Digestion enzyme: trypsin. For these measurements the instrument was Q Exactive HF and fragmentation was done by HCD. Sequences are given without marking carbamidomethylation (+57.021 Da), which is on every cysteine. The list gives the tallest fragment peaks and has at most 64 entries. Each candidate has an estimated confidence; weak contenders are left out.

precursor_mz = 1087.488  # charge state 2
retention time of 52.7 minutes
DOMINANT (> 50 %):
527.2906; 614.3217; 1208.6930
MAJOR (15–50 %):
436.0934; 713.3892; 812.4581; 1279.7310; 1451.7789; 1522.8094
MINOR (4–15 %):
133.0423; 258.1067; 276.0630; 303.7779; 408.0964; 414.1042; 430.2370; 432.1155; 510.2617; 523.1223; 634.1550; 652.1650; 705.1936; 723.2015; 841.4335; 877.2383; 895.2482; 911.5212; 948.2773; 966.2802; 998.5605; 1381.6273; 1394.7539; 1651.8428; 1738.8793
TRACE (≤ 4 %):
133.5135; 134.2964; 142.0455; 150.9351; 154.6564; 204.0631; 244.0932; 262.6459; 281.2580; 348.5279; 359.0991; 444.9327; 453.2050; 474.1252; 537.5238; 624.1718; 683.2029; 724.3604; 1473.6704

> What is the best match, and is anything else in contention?
1. CDCSEAGDAPLSVVVSPPTGR (confidence 99%)

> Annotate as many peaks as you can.
a1 (133.0423), int(AGD) (244.0932), int(EAG) (258.1067), b2 (276.0630), a3 (408.0964), y4 (430.2370), b3 (436.0934), y5-NH3 (510.2617), b4 (523.1223), y5 (527.2906), y6 (614.3217), a5 (624.1718), b5-H2O (634.1550), b5 (652.1650), b6-H2O (705.1936), y7 (713.3892), b6 (723.2015), y8 (812.4581), b8-H2O (877.2383), b8 (895.2482), y9 (911.5212), b9-H2O (948.2773), b9 (966.2802), y10 (998.5605), y12 (1208.6930), y13 (1279.7310), y14 (1394.7539), y15 (1451.7789), y16 (1522.8094), y17 (1651.8428), y18 (1738.8793)

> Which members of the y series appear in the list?
y4, y5, y6, y7, y8, y9, y10, y12, y13, y14, y15, y16, y17 and y18.

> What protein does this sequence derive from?
Filamin-A-like (LOC116305872, A0A6P8IWE9, Actinia tenebrosa), residues 1349 to 1369.

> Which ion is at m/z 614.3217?
Identity of m/z 614.3217: y6 - the last 6 residues (SPPTGR), charge 1+.